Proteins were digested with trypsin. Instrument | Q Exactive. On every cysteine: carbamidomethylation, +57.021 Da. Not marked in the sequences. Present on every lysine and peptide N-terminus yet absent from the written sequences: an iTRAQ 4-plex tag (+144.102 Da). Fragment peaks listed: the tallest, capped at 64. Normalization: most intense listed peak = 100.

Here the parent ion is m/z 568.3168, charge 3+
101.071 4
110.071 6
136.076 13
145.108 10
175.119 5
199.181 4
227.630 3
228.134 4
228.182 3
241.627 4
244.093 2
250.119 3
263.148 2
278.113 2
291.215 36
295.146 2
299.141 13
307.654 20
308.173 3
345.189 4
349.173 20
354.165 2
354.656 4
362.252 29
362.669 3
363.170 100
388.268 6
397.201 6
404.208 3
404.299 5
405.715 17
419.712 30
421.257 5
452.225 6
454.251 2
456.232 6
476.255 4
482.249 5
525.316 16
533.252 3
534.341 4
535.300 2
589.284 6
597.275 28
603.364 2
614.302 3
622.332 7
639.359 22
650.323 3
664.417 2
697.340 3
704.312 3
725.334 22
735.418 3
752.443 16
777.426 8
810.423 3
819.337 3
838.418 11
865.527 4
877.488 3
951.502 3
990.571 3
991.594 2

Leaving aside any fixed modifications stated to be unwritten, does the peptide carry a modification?
None.

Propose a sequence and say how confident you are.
{"AEHDQLLLNYAK": "99%"}

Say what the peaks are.
291.215: y1 | 362.252: y2 | 525.316: y3 | 639.359: y4 | 752.443: y5 | 865.527: y6 | 345.189: b2 | 482.249: b3 | 241.627: b3^2 | 597.275: b4 | 299.141: b4^2 | 725.334: b5 | 363.170: b5^2 | 838.418: b6 | 419.712: b6^2 | 951.502: b7 | 476.255: b7^2 | 622.332: y4-17 | 735.418: y5-17 | 354.165: b5-18^2 | 354.656: b5-17^2 | 454.251: a3 | 697.340: a5 | 810.423: a6 | 228.134: int(LN) | 244.093: int(DQ) | 250.119: int(NY-28) | 278.113: int(NY) | 101.071: imm(Q) | 110.071: imm(H) | 136.076: imm(Y) | 145.108: cleaved tag

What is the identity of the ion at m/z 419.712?
Ion: b6^2. m/z: 419.712. Corresponds to the first 6 residues (AEHDQL), charge 2+.

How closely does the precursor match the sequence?
That is an error of -0.5 ppm, since the calculated m/z is 568.3171.